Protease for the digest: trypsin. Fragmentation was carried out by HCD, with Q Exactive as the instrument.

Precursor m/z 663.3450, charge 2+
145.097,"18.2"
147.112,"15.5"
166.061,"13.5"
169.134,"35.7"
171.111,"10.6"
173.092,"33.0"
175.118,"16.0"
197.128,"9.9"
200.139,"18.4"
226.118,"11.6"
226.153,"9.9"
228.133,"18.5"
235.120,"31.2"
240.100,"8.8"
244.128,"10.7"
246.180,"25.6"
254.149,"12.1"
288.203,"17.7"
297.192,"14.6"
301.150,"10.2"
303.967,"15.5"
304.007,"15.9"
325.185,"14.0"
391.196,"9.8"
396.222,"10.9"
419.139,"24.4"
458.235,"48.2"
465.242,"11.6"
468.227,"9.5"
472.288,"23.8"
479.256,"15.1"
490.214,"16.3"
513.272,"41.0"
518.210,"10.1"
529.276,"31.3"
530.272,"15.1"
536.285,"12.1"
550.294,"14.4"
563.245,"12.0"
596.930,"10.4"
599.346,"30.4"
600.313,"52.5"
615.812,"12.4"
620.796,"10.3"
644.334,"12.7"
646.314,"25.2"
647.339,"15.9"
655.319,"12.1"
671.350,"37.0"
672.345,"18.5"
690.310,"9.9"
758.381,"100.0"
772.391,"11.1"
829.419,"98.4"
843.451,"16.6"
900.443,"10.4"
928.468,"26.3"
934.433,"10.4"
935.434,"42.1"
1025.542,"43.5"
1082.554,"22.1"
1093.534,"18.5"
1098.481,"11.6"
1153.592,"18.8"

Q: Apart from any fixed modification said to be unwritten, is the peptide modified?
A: Nope.

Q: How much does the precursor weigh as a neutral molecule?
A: The value is 1324.675 Da, the product of (m/z − 1.00728) and 2.

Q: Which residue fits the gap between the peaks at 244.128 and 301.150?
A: Taking the difference yields 57.022, in agreement with glycine (G), residue mass 57.021.

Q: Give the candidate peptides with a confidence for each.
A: TAAGPVASAAAPGER
Assignment confidence: 99%

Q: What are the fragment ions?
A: 145.097 [a2] | 169.134 [int PV-28] | 171.111 [int VA] | 173.092 [b2] | 175.118 [y1] | 197.128 [int PV] | 226.118 [b3-18] | 244.128 [b3] | 254.149 [int GPV] | 301.150 [b4] | 325.185 [int AGPV] | 458.235 [y4] | 479.256 [b6-18] | 513.272 [y11^2] | 529.276 [y5] | 550.294 [b7-18] | 600.313 [y6] | 671.350 [y7] | 758.381 [y8] | 829.419 [y9] | 928.468 [y10] | 1025.542 [y11] | 1082.554 [y12] | 1153.592 [y13]